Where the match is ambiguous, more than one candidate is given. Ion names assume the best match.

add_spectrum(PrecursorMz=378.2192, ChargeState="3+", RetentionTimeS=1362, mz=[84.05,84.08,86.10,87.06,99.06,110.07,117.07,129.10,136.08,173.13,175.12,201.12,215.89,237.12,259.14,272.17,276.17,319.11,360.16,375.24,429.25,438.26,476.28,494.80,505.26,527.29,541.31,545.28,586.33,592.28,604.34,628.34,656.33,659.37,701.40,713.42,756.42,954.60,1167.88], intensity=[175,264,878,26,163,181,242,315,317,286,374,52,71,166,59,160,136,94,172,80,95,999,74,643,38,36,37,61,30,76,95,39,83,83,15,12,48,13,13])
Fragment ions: {"175.12": "y1", "276.17": "y2", "375.24": "y3", "476.28": "y4", "604.34": "y6", "438.26": "y8 2+", "494.80": "y9 2+", "586.33": "b6", "259.14": "y2-NH3", "117.07": "a2", "173.13": "int. SI-CO", "201.12": "int. SI", "272.17": "int. TR[Methyl]", "86.10": "imm. L/I"}
What it could be:
- GSITR[Methyl]GATVTR	probable
Modifications: methylation on R5; Elemental formula: C46H85N17O16; Calculated monoisotopic mass: 1131.6360 Da; Precursor mass error: -0.2 ppm; Explained intensity: 61%; Protein: KH domain-containing, RNA-binding, signal transduction-associated protein 1 (Khdrbs1, Q60749); Protein positions: 321-331; Taxon: Mus musculus; Observed mass: 1131.636 Da; Order not fixed by the main ion series: G1-S2, T4-R5

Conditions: Sample from Mus musculus. The sample: material: nuclear extract; extract: GFP-trap immunoprecipitate. Cleaved with trypsin. Fragmentation by HCD; spectra measured on Q Exactive HF-X.